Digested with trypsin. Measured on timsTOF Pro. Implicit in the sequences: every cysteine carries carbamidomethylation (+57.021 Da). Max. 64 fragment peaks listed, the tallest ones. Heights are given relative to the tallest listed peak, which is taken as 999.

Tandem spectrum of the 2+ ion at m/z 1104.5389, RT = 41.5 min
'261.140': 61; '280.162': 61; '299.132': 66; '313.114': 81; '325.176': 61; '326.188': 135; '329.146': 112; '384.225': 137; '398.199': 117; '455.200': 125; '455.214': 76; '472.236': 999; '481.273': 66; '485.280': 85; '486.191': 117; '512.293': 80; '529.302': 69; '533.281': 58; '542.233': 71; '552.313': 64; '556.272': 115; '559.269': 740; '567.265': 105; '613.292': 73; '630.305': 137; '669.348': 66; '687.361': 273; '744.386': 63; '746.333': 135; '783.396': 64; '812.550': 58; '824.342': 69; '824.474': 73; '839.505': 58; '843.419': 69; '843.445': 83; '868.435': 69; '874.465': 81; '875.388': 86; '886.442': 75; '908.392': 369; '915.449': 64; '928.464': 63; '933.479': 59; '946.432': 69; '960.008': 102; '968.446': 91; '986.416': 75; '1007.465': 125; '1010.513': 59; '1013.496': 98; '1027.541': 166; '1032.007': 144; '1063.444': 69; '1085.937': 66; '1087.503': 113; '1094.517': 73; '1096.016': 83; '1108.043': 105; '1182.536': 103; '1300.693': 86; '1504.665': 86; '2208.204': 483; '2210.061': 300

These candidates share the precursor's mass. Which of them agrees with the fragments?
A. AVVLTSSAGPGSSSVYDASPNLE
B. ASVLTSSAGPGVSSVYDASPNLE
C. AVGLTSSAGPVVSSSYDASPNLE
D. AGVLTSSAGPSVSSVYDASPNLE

AGVLTSSAGPSVSSVYDASPNLE, listed as D.

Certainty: 99%
Annotated peaks: 261.140 [y(2)] | 299.132 [int. SPN] | 455.214 [y(4)-NH3] | 472.236 [y(4)] | 529.302 [b(6)] | 542.233 [y(5)-NH3] | 559.269 [y(5)] | 613.292 [y(6)-NH3] | 630.305 [y(6)] | 669.348 [b(8)-H2O] | 687.361 [b(8)] | 744.386 [b(9)] | 908.392 [y(8)] | 928.464 [b(11)] | 1007.465 [y(9)] | 1027.541 [b(12)] | 1094.517 [y(10)] | 1096.016 [precursor-NH3²⁺] | 1300.693 [b(15)] | 1504.665 [y(15)-NH3]